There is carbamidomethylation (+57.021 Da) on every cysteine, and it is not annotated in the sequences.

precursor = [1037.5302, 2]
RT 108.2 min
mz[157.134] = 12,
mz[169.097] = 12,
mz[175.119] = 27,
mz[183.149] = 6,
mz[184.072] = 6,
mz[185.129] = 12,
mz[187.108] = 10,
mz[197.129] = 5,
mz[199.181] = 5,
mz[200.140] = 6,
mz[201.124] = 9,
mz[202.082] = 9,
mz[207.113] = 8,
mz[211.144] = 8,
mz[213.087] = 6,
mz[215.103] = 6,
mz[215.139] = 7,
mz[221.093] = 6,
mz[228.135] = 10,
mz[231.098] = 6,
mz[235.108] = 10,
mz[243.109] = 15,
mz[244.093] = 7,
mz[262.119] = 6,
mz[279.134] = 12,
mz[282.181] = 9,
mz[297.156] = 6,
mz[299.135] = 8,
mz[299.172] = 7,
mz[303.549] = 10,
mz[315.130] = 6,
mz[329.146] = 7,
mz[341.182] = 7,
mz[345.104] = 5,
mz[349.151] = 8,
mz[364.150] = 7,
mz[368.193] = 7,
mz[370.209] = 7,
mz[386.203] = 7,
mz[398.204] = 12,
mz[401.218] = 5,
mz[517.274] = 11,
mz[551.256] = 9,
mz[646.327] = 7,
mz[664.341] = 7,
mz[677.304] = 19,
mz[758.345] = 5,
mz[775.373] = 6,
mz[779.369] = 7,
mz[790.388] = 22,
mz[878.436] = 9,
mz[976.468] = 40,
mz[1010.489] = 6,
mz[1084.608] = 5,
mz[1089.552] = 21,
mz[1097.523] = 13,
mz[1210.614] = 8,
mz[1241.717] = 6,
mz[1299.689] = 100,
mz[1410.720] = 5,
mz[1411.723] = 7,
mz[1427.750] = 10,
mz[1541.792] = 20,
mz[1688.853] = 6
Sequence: ALNSFNQPIIWLCGGLDR
Conf.: very strong, 99%
Precursor error: -0.4 ppm
Explained intensity: 63%
Backbone bonds with an ion: 12 of 17
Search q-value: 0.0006
Stretches of unproven order: A1-L2, P8-I9, G14-D17
What each peak is: 157.134 a2; 175.119 y1; 183.149 PI-CO internal; 184.072 NS-H2O internal; 185.129 b2; 200.140 LN-CO internal; 202.082 NS internal; 207.113 SF-CO internal; 211.144 PI internal; 228.135 LN internal; 235.108 SF internal; 243.109 NQ internal; 262.119 FN internal; 299.172 b3; 349.151 NSF internal; 368.193 b4-H2O; 386.203 b4; 517.274 y5; 677.304 y6; 758.345 b7-NH3; 775.373 b7; 790.388 y7; 976.468 y8; 1089.552 y9; 1299.689 y11; 1410.720 y12-NH3; 1411.723 y12-NH3 iso1; 1427.750 y12; 1541.792 y13; 1688.853 y14

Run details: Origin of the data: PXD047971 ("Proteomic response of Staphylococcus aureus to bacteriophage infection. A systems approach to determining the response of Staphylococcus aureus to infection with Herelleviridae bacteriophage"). Taxon: Staphylococcus aureus. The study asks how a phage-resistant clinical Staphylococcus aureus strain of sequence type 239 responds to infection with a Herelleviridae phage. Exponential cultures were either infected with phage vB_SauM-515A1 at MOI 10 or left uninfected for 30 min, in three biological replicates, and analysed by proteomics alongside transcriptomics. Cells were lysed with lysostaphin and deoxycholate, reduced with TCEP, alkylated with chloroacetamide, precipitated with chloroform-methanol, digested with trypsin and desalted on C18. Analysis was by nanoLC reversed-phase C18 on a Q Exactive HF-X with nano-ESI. Experimental condition: strain: SA191REV (sequence type 239); material: cells; medium: LB. Digested with trypsin.